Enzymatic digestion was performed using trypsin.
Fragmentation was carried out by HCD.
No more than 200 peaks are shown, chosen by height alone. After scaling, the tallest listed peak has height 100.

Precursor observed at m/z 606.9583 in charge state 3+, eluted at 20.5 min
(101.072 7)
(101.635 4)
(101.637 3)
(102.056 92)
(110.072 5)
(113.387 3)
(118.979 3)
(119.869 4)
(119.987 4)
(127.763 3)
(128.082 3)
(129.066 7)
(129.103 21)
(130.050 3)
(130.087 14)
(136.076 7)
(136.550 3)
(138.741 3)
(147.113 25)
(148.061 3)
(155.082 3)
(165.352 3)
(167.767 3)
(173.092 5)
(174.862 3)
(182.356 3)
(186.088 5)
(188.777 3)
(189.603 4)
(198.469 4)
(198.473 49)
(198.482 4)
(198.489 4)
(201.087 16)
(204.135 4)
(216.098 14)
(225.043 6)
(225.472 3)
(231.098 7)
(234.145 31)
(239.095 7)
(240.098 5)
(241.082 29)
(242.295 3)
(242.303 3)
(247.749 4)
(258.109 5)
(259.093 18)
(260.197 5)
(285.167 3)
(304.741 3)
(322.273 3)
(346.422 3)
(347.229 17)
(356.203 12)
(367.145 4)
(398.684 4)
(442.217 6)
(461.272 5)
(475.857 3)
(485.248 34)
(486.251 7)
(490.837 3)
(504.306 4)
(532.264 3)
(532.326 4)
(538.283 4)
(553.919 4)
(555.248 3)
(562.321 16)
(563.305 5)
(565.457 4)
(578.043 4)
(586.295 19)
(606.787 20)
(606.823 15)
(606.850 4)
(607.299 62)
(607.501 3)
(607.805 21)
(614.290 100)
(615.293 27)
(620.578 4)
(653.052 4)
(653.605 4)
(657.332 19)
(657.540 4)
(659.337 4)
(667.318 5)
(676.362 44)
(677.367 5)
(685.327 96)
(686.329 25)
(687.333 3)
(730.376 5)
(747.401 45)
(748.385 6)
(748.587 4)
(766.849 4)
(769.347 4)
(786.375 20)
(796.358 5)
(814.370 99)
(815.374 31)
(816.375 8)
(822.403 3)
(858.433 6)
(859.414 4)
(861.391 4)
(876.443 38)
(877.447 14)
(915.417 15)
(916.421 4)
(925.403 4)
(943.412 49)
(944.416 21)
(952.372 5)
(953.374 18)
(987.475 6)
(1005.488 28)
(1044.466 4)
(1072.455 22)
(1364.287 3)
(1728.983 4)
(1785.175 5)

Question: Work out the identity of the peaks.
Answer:
imm(Q) 101.072
imm(E) 102.056
y1-H2O 129.103
y1-NH3 130.087
y1 147.113
internal AE-CO 173.092
internal AN 186.088
internal AE 201.087
internal NT 216.098
internal EE-CO 231.098
y2 234.145
internal EE-H2O 241.082
internal EE 259.093
b2 285.167
y3 347.229
b3 356.203
b7-H2O^2 398.684
y4 461.272
b4 485.248
b4 M+1 486.251
y5 562.321
a5 586.295
b5 614.290
b5 M+1 615.293
a6 657.332
y6-NH3 659.337
b6-H2O 667.318
y6 676.362
y6 M+1 677.367
b6 685.327
b6 M+1 686.329
b6 M+2 687.333
y7-NH3 730.376
y7 747.401
a7 786.375
b7-H2O 796.358
b7 814.370
b7 M+1 815.374
b7 M+2 816.375
y8-H2O 858.433
y8-NH3 859.414
y8 876.443
y8 M+1 877.447
a8 915.417
a8 M+1 916.421
b8-H2O 925.403
b8 943.412
b8 M+1 944.416
y9-H2O 987.475
y9 1005.488
a9 1044.466
b9 1072.455

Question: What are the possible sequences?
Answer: {"RQAEEAEEQ[Deamidated]ANTNLSK": 0.99}

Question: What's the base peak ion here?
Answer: m/z 614.290 is labelled b5, which refers to the first 5 residues (RQAEE), charge 1+.